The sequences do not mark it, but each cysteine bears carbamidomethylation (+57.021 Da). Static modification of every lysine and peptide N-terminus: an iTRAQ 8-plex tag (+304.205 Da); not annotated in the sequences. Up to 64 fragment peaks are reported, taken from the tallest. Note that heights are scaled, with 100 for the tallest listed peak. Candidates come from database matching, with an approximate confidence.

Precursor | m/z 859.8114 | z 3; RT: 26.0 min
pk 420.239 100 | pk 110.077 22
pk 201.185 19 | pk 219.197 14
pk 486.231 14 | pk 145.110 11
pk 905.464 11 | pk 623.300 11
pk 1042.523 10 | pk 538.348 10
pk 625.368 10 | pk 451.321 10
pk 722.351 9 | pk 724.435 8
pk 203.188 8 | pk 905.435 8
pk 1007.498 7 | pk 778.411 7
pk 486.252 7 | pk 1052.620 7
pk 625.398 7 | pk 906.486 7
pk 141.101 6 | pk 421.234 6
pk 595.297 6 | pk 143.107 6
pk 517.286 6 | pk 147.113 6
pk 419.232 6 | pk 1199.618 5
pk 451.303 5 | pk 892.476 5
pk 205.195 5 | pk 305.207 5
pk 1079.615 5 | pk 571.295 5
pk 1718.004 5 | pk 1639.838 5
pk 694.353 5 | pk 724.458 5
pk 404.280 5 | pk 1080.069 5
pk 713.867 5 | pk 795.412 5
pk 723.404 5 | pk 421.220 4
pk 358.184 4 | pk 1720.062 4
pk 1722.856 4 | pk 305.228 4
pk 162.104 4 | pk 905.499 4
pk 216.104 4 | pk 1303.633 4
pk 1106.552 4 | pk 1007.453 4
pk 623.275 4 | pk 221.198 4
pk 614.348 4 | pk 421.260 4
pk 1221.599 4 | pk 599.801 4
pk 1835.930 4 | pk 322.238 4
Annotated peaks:
- y1, 451.321
- y2, 538.348
- y4, 724.458
- y7, 1052.620
- y17++, 1079.615
- b1, 420.239
- b2, 517.286
- b3, 614.348
- b5, 905.464
- b6, 1042.523
- b7++, 571.295
- b8++, 599.801
- b10++, 713.867
- b12, 1639.838
- b13-H2O, 1722.856
- b14-H2O, 1835.930
- int(PPYQ), 486.231
Best hit: DPPYQHVGIDVNTLVSSK
Probability: 99%
Molecular formula: C101[13C]14H185N29[15N]2O35
Calculated monoisotopic mass: 2576.4060 Da
Share of listed intensity explained: 40%
Measured neutral mass: 2576.412 Da

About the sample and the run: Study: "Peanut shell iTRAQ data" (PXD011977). The material is from Arachis hypogaea. Sample details: run type: fraction series; material: shell; extract: high-pH reversed-phase peptide fraction; itraq channels: mixed treatment conditions. Digestion of the proteins employed trypsin. Instrument = TripleTOF 5600.